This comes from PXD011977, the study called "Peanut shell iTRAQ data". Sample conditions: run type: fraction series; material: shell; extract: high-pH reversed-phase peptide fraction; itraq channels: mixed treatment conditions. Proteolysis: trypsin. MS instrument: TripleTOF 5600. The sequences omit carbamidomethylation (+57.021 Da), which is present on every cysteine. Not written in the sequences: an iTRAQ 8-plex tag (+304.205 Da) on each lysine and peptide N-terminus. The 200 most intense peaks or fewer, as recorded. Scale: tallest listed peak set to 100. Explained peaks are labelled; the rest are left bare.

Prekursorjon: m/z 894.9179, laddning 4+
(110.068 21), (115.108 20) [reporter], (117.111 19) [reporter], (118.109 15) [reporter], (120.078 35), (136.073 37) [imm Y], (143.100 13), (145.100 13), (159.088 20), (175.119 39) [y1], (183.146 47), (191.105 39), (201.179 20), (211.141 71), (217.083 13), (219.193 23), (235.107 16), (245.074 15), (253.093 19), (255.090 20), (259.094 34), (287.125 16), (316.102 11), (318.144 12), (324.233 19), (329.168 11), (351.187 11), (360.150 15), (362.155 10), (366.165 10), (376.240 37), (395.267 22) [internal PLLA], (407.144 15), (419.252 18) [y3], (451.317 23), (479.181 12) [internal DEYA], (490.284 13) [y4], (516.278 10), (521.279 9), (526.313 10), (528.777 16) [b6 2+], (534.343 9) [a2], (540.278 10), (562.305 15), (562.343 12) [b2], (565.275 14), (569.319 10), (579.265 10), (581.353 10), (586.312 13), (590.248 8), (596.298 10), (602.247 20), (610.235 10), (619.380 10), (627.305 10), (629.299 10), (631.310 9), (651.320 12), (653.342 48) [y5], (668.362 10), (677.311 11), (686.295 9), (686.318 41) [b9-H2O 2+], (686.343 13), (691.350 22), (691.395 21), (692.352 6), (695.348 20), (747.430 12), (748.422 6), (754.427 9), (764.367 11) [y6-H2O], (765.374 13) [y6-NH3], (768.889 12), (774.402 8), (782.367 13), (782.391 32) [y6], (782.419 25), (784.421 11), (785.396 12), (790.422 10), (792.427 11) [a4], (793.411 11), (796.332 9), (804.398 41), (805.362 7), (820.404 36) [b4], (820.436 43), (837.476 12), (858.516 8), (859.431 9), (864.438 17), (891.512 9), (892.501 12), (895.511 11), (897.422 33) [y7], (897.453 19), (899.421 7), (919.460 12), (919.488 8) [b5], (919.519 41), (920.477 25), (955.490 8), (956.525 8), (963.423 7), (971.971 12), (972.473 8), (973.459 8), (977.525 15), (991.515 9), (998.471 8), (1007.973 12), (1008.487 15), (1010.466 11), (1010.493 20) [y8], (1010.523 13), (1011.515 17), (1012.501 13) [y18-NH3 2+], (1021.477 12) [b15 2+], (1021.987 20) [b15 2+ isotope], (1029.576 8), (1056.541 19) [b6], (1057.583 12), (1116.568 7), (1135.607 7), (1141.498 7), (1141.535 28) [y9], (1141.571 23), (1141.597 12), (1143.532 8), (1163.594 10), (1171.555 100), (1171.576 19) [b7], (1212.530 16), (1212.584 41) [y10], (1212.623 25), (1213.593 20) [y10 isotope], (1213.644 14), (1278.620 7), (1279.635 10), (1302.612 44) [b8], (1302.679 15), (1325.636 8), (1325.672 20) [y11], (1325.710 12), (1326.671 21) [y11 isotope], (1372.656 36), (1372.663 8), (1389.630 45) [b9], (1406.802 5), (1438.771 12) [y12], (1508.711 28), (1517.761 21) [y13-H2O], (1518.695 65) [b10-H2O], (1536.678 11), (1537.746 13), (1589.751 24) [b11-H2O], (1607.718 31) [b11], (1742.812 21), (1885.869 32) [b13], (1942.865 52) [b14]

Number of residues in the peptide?
A total of 28 residues.

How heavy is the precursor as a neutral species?
M = (m/z − 1.00728) × 4 = 3575.642 Da.

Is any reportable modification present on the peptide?
No reportable modification.

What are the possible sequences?
AWEEVHDMSFAYDGVPLLAMLDEYAMLR
Certainty: 0.99